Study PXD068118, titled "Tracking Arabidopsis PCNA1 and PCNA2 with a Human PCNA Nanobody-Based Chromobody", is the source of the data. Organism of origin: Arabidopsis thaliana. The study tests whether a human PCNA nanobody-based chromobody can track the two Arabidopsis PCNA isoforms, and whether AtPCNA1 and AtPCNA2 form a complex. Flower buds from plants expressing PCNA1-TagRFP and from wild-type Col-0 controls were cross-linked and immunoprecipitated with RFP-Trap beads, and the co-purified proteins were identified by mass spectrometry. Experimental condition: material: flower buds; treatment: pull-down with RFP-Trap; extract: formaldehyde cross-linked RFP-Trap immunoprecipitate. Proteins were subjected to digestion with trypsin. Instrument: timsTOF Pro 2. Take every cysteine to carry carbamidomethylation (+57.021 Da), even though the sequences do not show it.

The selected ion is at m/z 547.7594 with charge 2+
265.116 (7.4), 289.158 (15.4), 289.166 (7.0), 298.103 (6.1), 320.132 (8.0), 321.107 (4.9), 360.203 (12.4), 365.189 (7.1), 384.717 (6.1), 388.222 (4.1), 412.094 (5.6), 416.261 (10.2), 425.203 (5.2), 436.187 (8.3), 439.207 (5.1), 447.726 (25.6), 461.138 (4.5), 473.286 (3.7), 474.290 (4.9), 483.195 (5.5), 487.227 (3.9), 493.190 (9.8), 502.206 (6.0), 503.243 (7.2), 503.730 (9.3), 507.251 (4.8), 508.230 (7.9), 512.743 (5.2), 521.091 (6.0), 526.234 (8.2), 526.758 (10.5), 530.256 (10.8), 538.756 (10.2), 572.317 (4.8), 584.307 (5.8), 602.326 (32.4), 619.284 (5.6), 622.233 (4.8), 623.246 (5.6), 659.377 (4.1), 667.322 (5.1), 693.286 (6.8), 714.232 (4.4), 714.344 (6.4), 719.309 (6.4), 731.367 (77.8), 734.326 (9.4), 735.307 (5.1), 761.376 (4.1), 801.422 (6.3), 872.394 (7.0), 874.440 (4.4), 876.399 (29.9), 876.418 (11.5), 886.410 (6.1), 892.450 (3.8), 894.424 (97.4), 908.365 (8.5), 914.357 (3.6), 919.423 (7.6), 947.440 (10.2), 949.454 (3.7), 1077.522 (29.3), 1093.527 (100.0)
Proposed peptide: AQ[Deamidated]YEEIANR (0.98)
Modified residues: deamidation on Q2 | Monoisotopic mass: 1093.5040 Da | Protein: Keratin, type II cytoskeletal 5 (KRT5, P13647) | Organism: Homo sapiens | Observed mass: 1093.504 Da
Fragment matches:
265.116 (7.4) "?", 289.158 (15.4) "y(2)", 289.166 (7.0) "?", 298.103 (6.1) "?", 320.132 (8.0) "?", 321.107 (4.9) "?", 360.203 (12.4) "y(3)", 365.189 (7.1) "?", 384.717 (6.1) "?", 388.222 (4.1) "?", 412.094 (5.6) "?", 416.261 (10.2) "?", 425.203 (5.2) "?", 436.187 (8.3) "?", 439.207 (5.1) "y(7)-NH3²⁺", 447.726 (25.6) "y(7)²⁺", 461.138 (4.5) "?", 473.286 (3.7) "y(4)", 474.290 (4.9) "?", 483.195 (5.5) "?", 487.227 (3.9) "?", 493.190 (9.8) "b(4)", 502.206 (6.0) "?", 503.243 (7.2) "y(8)-H2O²⁺", 503.730 (9.3) "y(8)-NH3²⁺", 507.251 (4.8) "?", 508.230 (7.9) "?", 512.743 (5.2) "?", 521.091 (6.0) "?", 526.234 (8.2) "?", 526.758 (10.5) "?", 530.256 (10.8) "?", 538.756 (10.2) "parent-H2O²⁺", 572.317 (4.8) "?", 584.307 (5.8) "y(5)-H2O", 602.326 (32.4) "y(5)", 619.284 (5.6) "?", 622.233 (4.8) "b(5)", 623.246 (5.6) "?", 659.377 (4.1) "?", 667.322 (5.1) "?", 693.286 (6.8) "?", 714.232 (4.4) "?", 714.344 (6.4) "y(6)-NH3", 719.309 (6.4) "?", 731.367 (77.8) "y(6)", 734.326 (9.4) "?", 735.307 (5.1) "b(6)", 761.376 (4.1) "?", 801.422 (6.3) "?", 872.394 (7.0) "?", 874.440 (4.4) "?", 876.399 (29.9) "?", 876.418 (11.5) "y(7)-H2O", 886.410 (6.1) "?", 892.450 (3.8) "?", 894.424 (97.4) "y(7)", 908.365 (8.5) "?", 914.357 (3.6) "?", 919.423 (7.6) "?", 947.440 (10.2) "?", 949.454 (3.7) "?", 1077.522 (29.3) "?", 1093.527 (100.0) "?"